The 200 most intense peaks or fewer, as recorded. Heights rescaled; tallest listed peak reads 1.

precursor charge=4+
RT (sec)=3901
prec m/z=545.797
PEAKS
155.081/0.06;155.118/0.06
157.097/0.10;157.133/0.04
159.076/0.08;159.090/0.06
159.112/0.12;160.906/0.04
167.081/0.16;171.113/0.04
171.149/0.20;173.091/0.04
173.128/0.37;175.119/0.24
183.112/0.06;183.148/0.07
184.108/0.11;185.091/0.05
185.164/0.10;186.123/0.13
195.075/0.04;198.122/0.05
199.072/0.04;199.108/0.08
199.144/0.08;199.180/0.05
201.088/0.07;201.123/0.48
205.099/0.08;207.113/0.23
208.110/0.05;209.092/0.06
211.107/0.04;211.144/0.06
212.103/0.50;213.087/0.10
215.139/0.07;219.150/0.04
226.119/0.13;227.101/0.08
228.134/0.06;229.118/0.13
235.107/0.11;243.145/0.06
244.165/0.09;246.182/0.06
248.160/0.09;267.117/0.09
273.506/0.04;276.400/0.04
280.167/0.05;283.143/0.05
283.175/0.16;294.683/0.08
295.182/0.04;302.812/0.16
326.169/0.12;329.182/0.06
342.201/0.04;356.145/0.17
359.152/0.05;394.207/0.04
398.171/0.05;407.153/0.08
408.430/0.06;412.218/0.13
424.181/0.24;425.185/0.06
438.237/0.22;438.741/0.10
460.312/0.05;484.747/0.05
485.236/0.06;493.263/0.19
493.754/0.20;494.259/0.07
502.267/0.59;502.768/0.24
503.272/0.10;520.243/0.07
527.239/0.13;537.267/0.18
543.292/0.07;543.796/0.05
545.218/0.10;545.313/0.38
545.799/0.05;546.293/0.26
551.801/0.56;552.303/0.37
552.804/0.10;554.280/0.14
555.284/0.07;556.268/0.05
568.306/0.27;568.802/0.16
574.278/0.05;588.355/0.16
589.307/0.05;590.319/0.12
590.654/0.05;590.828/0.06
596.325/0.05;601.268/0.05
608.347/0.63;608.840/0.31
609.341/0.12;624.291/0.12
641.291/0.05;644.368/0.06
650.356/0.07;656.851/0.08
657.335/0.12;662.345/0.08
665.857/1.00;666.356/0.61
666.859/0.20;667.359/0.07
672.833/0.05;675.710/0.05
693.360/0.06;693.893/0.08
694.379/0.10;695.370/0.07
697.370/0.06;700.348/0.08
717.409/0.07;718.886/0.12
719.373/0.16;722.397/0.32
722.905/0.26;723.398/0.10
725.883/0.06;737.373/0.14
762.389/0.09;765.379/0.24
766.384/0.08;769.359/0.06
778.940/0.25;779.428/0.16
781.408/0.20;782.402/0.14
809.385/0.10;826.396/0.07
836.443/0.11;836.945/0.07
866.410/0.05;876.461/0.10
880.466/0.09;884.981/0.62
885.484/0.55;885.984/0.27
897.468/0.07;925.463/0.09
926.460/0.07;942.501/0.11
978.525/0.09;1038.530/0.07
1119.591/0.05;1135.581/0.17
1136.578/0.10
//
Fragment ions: 155.081 [internal-TA-H2O] | 171.113 [internal-TP-CO] | 173.091 [internal-TA] | 173.128 [a2] | 175.119 [y1] | 183.112 [b2-H2O] | 184.108 [internal-PN-CO] | 185.091 [internal-PD-CO] | 199.108 [internal-TP] | 201.123 [b2] | 212.103 [internal-PN] | 213.087 [internal-PD] | 228.134 [internal-VQ] | 229.118 [internal-DL] | 280.167 [b3-H2O] | 294.683 [y4++] | 295.182 [y4++ isotope] | 326.169 [internal-PDL] | 329.182 [internal-VQT] | 342.201 [internal-DLL] | 394.207 [b4-H2O] | 412.218 [b4] | 424.181 [internal-PNPD] | 425.185 [internal-PNPD isotope] | 438.237 [y7++] | 438.741 [y7++ isotope] | 493.263 [y8-H2O++] | 493.754 [y8-NH3++] | 494.259 [y8-NH3++ isotope] | 502.267 [y8++] | 502.768 [y8++ isotope] | 503.272 [y8++ 2nd isotope] | 537.267 [internal-PNPDL] | 543.292 [y9-NH3++] | 543.796 [y9-NH3++ isotope] | 545.799 [p++++] | 551.801 [y9++] | 552.303 [y9++ isotope] | 552.804 [y9++ 2nd isotope] | 554.280 [internal-PDLLD] | 555.284 [internal-PDLLD isotope] | 588.355 [y4] | 590.319 [y15+++] | 590.654 [y15+++ isotope] | 608.347 [y10++] | 624.291 [b6] | 656.851 [y11-H2O++] | 657.335 [y11-NH3++] | 665.857 [y11++] | 666.356 [y11++ isotope] | 666.859 [y11++ 2nd isotope] | 667.359 [y11++ 3rd isotope] | 719.373 [b7-H2O] | 722.397 [y12++] | 722.905 [y12++ isotope] | 737.373 [b7] | 778.940 [y13++] | 836.443 [y14++] | 836.945 [y14++ isotope] | 876.461 [y15-NH3++] | 884.981 [y15++] | 885.484 [y15++ isotope] | 885.984 [y15++ 2nd isotope]
Peptide call: VTPNPDLLDLVQTADEKRR
Confidence: almost certain
Calculated mass: 2179.1597 Da | Share of listed intensity explained: 58% | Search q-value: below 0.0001 | Protein's organism: Mus musculus | Precursor neutral mass: 2179.159 Da | Order taken from the database: V1-T2, P3-N4, T13-D15, E16-R18

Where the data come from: Biological source: Mus musculus. The protein sample was treated with trypsin for digestion. Acquisition details: instrument Q Exactive HF-X, fragmentation HCD.